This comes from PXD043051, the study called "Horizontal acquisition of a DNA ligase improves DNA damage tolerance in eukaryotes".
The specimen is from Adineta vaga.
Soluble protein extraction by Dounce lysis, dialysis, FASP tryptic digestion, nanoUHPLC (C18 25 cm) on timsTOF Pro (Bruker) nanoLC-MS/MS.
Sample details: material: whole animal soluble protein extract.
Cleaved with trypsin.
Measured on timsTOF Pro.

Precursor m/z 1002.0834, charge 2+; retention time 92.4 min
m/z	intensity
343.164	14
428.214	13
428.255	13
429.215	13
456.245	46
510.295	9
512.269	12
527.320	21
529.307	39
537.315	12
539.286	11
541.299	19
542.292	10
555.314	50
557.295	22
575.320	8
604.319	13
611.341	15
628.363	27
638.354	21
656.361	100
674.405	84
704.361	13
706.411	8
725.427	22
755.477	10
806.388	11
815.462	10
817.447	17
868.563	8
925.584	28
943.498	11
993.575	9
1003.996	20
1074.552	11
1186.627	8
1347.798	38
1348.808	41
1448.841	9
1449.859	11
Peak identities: y5 529.307; y7 755.477; y8 868.563; y9 925.584; y13 1347.798; y13 2+ 674.405; y14 1448.841; b4 343.164; b5 456.245; b6 555.314; b7 656.361; b7-H2O 638.354; a6 527.320; a7 628.363; precursor-NH3 2+ 993.575; y13 isotope 1348.808
Best candidate: GGVEIVTPPLDGLILPGVTR, low / GGVELVTPPLDGLILPGVTR, low
Precursor neutral mass: 2002.152 Da